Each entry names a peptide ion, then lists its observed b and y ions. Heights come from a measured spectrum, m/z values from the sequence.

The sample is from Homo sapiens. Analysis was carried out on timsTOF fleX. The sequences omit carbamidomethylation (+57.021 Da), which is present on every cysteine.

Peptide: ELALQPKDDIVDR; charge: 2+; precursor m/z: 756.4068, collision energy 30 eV
555.314, 812 b(5)
617.325, 999 y(5)
732.352, 462 y(6)
860.447, 575 y(7)
957.500, 275 y(8)
1010.515, 774 b(9)
1085.559, 662 y(9)
1337.695, 450 b(12)

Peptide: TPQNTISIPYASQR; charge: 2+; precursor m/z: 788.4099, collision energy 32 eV
542.257, 579 b(5)
655.341, 431 b(6)
721.363, 999 y(6)
742.373, 704 b(7)
834.447, 851 y(7)
855.457, 568 b(8)
921.479, 840 y(8)
1034.563, 613 y(9)
1135.611, 295 y(10)
1186.610, 488 b(11)
1249.654, 272 y(11)

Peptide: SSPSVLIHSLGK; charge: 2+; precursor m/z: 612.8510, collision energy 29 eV
404.250, 477 y(4)
458.225, 204 b(5)
541.309, 999 y(5)
571.309, 522 b(6)
654.393, 522 y(6)
684.393, 439 b(7)
767.477, 409 y(7)
821.452, 242 b(8)
866.546, 310 y(8)
953.578, 416 y(9)
1050.631, 590 y(10)
1078.589, 83 b(11)

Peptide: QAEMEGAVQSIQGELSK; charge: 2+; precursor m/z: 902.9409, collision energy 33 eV
234.145, 550 y(2)
329.146, 422 b(3)
347.229, 150 y(3)
460.186, 695 b(4)
476.271, 224 y(4)
533.293, 999 y(5)
589.229, 748 b(5)
646.250, 491 b(6)
661.352, 844 y(6)
717.287, 689 b(7)
774.436, 491 y(7)
816.356, 865 b(8)
861.468, 780 y(8)
944.414, 401 b(9)
989.526, 630 y(9)
1031.446, 283 b(10)
1088.595, 139 y(10)
1144.530, 262 b(11)
1159.632, 443 y(11)
1216.653, 411 y(12)
1272.589, 256 b(12)
1329.610, 315 b(13)
1345.696, 283 y(13)
1458.653, 230 b(14)
1476.736, 96 y(14)
1571.737, 358 b(15)

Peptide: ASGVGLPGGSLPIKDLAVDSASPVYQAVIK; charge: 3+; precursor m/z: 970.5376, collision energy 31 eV
260.197, 999 y(2)
459.276, 798 y(8) 2+
485.272, 944 b(6)
502.792, 651 y(9) 2+
558.361, 522 y(5)
731.917, 440 b(16) 2+
767.435, 495 b(17) 2+
816.970, 486 b(18) 2+
874.483, 541 b(19) 2+
917.545, 394 y(8)
917.999, 980 b(20) 2+
953.518, 962 b(21) 2+
997.034, 586 b(22) 2+
1004.578, 358 y(9)
1075.615, 651 y(10)
1162.647, 312 y(11)
1213.171, 477 y(24) 2+
1240.655, 596 b(26) 2+
1277.674, 486 y(12)
1298.223, 275 y(26) 2+
1382.250, 559 b(29) 2+

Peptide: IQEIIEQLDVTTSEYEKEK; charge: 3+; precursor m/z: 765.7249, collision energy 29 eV
242.150, 442 b(2)
371.193, 426 b(3)
404.250, 352 y(3)
484.277, 448 b(4)
557.767, 153 y(9) 2+
597.361, 177 b(5)
607.301, 164 y(10) 2+
664.814, 172 y(11) 2+
696.356, 106 y(5)
726.403, 235 b(6)
785.386, 126 y(13) 2+
825.399, 333 y(6)
849.907, 330 y(14) 2+
854.462, 106 b(7)
906.449, 958 y(15) 2+
912.431, 79 y(7)
962.991, 508 y(16) 2+
967.546, 188 b(8)
1013.479, 142 y(8)
1027.512, 999 y(17) 2+
1091.542, 199 y(18) 2+
1114.526, 131 y(9)
1181.641, 101 b(10)
1213.595, 128 y(10)
1328.622, 93 y(11)
1441.706, 106 y(12)

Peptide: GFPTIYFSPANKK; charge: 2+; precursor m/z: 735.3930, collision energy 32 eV
302.150, 510 b(3)
460.288, 413 y(4)
516.282, 130 b(5)
557.341, 337 y(5)
644.373, 825 y(6)
679.345, 310 b(6)
791.441, 999 y(7)
826.413, 239 b(7)
954.504, 386 y(8)
1067.588, 174 y(9)
1168.636, 250 y(10)
1265.689, 109 y(11)

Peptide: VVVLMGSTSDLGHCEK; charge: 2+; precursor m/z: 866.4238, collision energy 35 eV
298.213, 791 b(3)
411.297, 969 b(4)
436.186, 791 y(3)
542.337, 504 b(5)
599.359, 475 b(6)
630.266, 524 y(5)
686.391, 801 b(7)
743.350, 455 y(6)
787.438, 346 b(8)
858.377, 603 y(7)
874.470, 475 b(9)
945.409, 89 y(8)
989.497, 376 b(10)
1102.581, 465 b(11)
1133.489, 396 y(10)
1190.511, 999 y(11)
1296.662, 534 b(13)
1321.551, 495 y(12)
1434.635, 425 y(13)

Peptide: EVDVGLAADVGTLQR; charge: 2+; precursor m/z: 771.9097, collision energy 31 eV
303.178, 496 y(2)
344.145, 999 b(3)
416.262, 510 y(3)
443.214, 532 b(4)
500.235, 309 b(5)
517.309, 604 y(4)
574.331, 805 y(5)
613.319, 747 b(6)
673.399, 388 y(6)
684.356, 402 b(7)
755.393, 446 b(8)
788.426, 309 y(7)
859.463, 560 y(8)
870.420, 546 b(9)
930.500, 733 y(9)
969.489, 338 b(10)
1026.510, 331 b(11)
1043.584, 704 y(10)
1100.606, 712 y(11)
1127.558, 345 b(12)
1199.674, 367 y(12)
1240.642, 467 b(13)
1314.701, 65 y(13)

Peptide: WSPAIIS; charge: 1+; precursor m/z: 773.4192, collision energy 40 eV
332.218, 272 y(3)
442.208, 577 b(4)
500.308, 718 y(5)
555.293, 999 b(5)
587.340, 386 y(6)
668.377, 663 b(6)

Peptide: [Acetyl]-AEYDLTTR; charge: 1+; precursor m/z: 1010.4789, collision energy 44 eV
406.161, 305 b(3)
490.298, 999 y(4)
521.188, 610 b(4)
634.272, 873 b(5)
768.389, 589 y(6)
897.431, 494 y(7)

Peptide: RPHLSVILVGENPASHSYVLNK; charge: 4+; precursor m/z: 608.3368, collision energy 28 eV
296.172, 401 b(5) 2+
362.205, 621 y(6) 2+
374.240, 491 y(3)
402.248, 587 b(7) 2+
473.308, 299 y(4)
558.296, 435 y(10) 2+
591.336, 310 b(5)
615.317, 626 y(11) 2+
658.378, 531 b(12) 2+
690.405, 999 b(6)
708.349, 779 y(13) 2+
757.884, 683 y(14) 2+
803.489, 333 b(7)
814.426, 474 y(15) 2+
860.462, 384 y(7)
916.573, 305 b(8)
947.495, 310 y(8)
1029.050, 491 b(19) 2+
1072.663, 356 b(10)
1115.584, 237 y(10)